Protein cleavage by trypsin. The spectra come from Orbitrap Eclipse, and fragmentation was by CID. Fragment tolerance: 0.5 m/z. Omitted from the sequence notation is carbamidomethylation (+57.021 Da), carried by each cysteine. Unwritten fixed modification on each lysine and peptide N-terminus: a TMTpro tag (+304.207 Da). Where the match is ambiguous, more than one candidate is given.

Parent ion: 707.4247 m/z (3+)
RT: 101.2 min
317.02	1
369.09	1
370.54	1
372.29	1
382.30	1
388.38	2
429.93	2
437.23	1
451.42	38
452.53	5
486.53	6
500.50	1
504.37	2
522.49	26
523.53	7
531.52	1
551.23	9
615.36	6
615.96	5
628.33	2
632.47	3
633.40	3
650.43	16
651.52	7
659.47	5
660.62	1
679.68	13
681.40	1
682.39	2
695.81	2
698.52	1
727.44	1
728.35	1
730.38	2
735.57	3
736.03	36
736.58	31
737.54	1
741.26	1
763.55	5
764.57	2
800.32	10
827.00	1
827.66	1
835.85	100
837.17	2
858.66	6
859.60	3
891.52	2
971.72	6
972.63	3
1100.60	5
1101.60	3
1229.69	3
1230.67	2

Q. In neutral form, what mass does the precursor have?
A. The value is 2119.252 Da, the product of (m/z − 1.00728) and 3.

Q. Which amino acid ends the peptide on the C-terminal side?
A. K = lysine.

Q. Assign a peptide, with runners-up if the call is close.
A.
#1 LLQAQLEEQLQAK	99%

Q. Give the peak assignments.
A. 451.42 = y1, 452.53 = y1 isotope, 486.53 = b6^2, 504.37 = y2-18, 522.49 = y2, 523.53 = y2 isotope, 551.23 = b7^2, 615.36 = b8^2, 633.40 = y3-17, 650.43 = y3, 651.52 = y3 isotope, 659.47 = b3, 660.62 = b3 isotope, 679.68 = b9^2, 736.03 = b10^2, 763.55 = y4, 764.57 = y4 isotope, 800.32 = b11^2, 835.85 = b12^2, 858.66 = b5, 859.60 = b5 isotope, 971.72 = b6, 972.63 = b6 isotope, 1100.60 = b7, 1101.60 = b7 isotope, 1229.69 = b8, 1230.67 = b8 isotope

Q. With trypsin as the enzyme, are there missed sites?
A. Missed sites: 0.

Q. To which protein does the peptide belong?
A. Rootletin (Crocc, Q8CJ40), residues 364 to 376.

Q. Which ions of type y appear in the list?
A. y1, y2, y3 and y4.

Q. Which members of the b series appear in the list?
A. b3, b5, b6, b7, b8, b9, b10, b11 and b12.